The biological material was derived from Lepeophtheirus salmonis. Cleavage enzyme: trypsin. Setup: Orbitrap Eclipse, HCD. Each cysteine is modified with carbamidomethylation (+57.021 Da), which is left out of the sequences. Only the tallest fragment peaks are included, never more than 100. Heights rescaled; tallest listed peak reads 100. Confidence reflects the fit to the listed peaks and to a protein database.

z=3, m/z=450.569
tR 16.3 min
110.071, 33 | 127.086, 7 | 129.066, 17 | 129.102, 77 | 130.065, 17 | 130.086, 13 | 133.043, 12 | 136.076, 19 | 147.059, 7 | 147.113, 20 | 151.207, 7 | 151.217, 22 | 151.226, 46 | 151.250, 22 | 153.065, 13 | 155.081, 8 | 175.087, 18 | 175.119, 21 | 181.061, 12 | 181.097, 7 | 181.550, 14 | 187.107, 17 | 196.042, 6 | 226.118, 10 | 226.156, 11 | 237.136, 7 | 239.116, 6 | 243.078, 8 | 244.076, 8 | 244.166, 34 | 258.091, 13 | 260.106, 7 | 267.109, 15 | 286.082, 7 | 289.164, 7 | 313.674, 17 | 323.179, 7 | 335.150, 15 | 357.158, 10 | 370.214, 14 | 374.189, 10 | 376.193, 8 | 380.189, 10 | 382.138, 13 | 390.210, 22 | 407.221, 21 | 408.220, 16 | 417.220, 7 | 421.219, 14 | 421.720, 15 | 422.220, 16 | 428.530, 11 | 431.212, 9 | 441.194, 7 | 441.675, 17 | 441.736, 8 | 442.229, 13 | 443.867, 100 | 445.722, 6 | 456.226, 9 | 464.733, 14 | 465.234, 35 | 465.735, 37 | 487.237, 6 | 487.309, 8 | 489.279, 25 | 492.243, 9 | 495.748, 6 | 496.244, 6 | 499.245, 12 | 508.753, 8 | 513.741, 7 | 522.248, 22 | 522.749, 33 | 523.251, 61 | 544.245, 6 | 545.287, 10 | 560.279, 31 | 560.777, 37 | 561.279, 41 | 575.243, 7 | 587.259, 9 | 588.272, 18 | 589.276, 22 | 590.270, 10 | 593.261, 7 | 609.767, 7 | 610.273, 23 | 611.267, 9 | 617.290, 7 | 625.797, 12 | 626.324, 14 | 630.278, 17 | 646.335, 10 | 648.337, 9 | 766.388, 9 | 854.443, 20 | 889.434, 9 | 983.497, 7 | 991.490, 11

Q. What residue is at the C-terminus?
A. R, arginine.

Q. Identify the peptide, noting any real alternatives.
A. TKHEDIHVTNR
Probability: 99%

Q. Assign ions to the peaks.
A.
| m/z | ion |
|---|---|
| 110.071 | imm(H) |
| 175.119 | y1 |
| 289.164 | y2 |
| 313.674 | y5^2 |
| 370.214 | y6^2 |
| 374.189 | y9^3 |
| 390.210 | y3 |
| 431.212 | b7^2 |
| 489.279 | y4 |
| 492.243 | y8^2 |
| 496.244 | b4 |
| 560.777 | y9^2 |
| 561.279 | y9^2 isotope |
| 593.261 | b5-H2O |
| 611.267 | b5 |
| 854.443 | y7 |
| 983.497 | y8 |